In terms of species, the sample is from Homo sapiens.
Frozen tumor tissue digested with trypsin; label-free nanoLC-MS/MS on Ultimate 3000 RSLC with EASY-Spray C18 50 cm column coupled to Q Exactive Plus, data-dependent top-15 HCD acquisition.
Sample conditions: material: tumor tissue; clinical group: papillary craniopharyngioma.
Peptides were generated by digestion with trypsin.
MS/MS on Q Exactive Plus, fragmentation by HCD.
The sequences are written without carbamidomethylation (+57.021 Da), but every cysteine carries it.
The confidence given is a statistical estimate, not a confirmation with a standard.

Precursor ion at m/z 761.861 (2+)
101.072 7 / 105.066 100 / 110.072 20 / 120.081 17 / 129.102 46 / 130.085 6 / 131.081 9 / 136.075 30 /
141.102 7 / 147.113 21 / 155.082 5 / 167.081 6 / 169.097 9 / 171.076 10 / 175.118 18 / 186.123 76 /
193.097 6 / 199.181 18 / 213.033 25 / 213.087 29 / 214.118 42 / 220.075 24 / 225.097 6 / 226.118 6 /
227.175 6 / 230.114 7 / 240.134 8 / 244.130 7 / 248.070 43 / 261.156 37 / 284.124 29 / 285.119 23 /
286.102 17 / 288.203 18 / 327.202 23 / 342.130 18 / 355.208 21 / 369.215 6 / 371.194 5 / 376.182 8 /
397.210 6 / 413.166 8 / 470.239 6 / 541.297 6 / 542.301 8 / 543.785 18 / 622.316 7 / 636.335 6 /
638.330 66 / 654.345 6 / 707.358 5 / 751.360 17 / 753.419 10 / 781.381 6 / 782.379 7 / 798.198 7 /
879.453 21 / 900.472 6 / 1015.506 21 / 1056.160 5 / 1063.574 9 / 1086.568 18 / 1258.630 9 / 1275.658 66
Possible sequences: {"SCPDAIKEVFDNK": "secure"}
PTMs: only the fixed ones | Intensity explained: 38% | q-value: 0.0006 | Protein match: CD9 antigen (CD9, P21926) | Location: 180-192 | Species: Homo sapiens
Ions assigned:
imm F	120.081
y1-H2O	129.102
y1-NH3	130.085
y1	147.113
a2	220.075
y2-NH3	244.130
b2	248.070
y2	261.156
internal-PDA	284.124
y3	376.182
internal-PDAI	397.210
y5	622.316
y11(2+)	638.330
internal-PDAIKE	654.345
y6	751.360
y7	879.453
y9	1063.574
y11-NH3	1258.630
y11	1275.658